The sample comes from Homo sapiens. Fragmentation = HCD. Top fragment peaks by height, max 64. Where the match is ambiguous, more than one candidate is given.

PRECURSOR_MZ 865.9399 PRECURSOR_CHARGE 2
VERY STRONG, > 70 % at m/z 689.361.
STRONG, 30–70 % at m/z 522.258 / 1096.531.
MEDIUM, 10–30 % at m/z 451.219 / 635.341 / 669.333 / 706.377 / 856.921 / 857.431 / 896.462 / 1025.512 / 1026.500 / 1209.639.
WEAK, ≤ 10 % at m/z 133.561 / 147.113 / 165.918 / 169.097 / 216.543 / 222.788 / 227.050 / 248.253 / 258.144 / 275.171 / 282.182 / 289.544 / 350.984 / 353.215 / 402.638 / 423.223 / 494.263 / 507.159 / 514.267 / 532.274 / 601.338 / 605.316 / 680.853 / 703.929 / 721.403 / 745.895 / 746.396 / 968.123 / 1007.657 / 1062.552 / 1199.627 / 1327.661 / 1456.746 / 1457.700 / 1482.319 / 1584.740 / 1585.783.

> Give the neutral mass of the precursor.
It comes to 1729.865 Da, via (m/z − 1.00728) × 2.

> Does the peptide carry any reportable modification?
Yes, modified as follows: cyclisation to pyroglutamate on the N-terminus.

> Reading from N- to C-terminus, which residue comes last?
Lysine (K).

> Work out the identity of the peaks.
147.11 y1+ +K | 275.17 y2+ +Q | 532.27 y4+ +QE | 669.33 y5+ +H | 896.46 y7+ +NL | 1025.51 y8+ +E | 1096.53 y9+ +A | 1209.64 y10+ +L | 605.32 y10++ | 689.36 y12++ +PA | 745.90 y13++ +L | 451.22 b4+ | 522.26 b5+ +A | 635.34 b6+ +L | 706.38 b7+ +A | 1062.55 b10+ +ENL | 1199.63 b11+ +H | 1327.66 b12+ +Q | 1584.74 b14+ +EQ | 258.14 y2-NH3+ | 514.27 y4-H2O+ | 680.85 y12-NH3++ | 423.22 a4+ | 494.26 a5+ | 856.92 precursor-H2O++ | 857.43 precursor-NH3++ | 169.10 internal PA | 282.18 internal LPA | 746.40 y13++ M+1

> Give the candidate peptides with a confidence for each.
(-17.03)-QELPALAENLHQEQK
Confidence: 99%